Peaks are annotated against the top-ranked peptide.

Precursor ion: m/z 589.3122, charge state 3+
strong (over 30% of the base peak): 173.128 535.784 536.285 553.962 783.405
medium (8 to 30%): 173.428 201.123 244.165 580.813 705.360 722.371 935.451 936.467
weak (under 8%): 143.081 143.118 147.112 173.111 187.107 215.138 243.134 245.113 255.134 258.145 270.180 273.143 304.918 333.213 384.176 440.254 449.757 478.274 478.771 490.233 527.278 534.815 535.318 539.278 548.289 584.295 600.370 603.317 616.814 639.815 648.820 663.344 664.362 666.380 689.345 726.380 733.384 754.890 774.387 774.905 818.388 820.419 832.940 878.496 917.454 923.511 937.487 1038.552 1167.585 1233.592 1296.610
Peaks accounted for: y1 147.112, y2 333.213, y5 666.380, y7 923.511, y8 1038.552, y9 1167.585, y9++ 584.295, y10++ 648.820, y11++ 705.360, y12++ 754.890, y13++ 783.405, y14++ 832.940, b2 201.123, b3 258.145, y3-NH3++ 215.138, y10-H2O++ 639.815, a2 173.128, IE internal 243.134, GVI internal 270.180
Assignment: TVGVIEEDKEYGIK(+58.01)K (confidence 70%); none of these (confidence 30%)
Observed mass: 1764.915 Da

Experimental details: The sample: material: cell lysate; treatment: vehicle (DMSO); time: 4 h. The proteins underwent trypsin digestion. Data acquired on Orbitrap Fusion.